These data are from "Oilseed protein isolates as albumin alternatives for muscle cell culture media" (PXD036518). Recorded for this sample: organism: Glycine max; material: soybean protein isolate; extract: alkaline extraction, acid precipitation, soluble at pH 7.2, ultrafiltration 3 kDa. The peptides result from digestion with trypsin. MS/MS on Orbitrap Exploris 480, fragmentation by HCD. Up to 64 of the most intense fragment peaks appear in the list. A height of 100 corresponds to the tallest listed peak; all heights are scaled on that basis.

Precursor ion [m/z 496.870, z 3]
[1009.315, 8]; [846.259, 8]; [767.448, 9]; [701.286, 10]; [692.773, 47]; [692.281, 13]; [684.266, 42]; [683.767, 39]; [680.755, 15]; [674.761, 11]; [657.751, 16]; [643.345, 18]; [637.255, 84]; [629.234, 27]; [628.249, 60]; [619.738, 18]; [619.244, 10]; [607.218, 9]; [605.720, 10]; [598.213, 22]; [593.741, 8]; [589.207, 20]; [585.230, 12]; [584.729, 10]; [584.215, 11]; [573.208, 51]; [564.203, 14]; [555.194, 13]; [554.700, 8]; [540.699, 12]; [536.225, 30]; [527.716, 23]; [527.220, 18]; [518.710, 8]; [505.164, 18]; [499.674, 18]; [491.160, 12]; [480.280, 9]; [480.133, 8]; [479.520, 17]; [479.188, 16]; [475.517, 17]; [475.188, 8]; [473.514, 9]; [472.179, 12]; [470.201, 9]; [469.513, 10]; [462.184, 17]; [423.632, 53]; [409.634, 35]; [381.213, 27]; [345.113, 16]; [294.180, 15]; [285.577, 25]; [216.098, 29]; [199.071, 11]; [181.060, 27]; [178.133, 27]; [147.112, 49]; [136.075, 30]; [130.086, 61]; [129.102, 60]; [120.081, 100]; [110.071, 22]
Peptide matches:
1. SQSDNFEYVSFK, carrying a calcium ion in place of two protons (+37.947 Da) at an undetermined site (0.90)
Fragment annotation:
[1009.315, 8] = b8; [846.259, 8] = b7; [767.448, 9] = ?; [701.286, 10] = y11²⁺; [692.773, 47] = y11-NH3²⁺; [692.281, 13] = y11-H2O²⁺; [684.266, 42] = ?; [683.767, 39] = ?; [680.755, 15] = ?; [674.761, 11] = ?; [657.751, 16] = ?; [643.345, 18] = y5; [637.255, 84] = y10²⁺; [629.234, 27] = ?; [628.249, 60] = y10-H2O²⁺; [619.738, 18] = ?; [619.244, 10] = ?; [607.218, 9] = ?; [605.720, 10] = ?; [598.213, 22] = ?; [593.741, 8] = y9²⁺; [589.207, 20] = ?; [585.230, 12] = y9-NH3²⁺; [584.729, 10] = y9-H2O²⁺; [584.215, 11] = ?; [573.208, 51] = ?; [564.203, 14] = ?; [555.194, 13] = ?; [554.700, 8] = ?; [540.699, 12] = ?; [536.225, 30] = ?; [527.716, 23] = ?; [527.220, 18] = ?; [518.710, 8] = ?; [505.164, 18] = ?; [499.674, 18] = ?; [491.160, 12] = ?; [480.280, 9] = y4; [480.133, 8] = ?; [479.520, 17] = ?; [479.188, 16] = ?; [475.517, 17] = ?; [475.188, 8] = ?; [473.514, 9] = ?; [472.179, 12] = ?; [470.201, 9] = ?; [469.513, 10] = ?; [462.184, 17] = ?; [423.632, 53] = ?; [409.634, 35] = ?; [381.213, 27] = y3; [345.113, 16] = ?; [294.180, 15] = y2; [285.577, 25] = ?; [216.098, 29] = b2; [199.071, 11] = b2-NH3; [181.060, 27] = ?; [178.133, 27] = ?; [147.112, 49] = y1; [136.075, 30] = Imm-Y; [130.086, 61] = y1-NH3; [129.102, 60] = y1-H2O; [120.081, 100] = Imm-F; [110.071, 22] = ?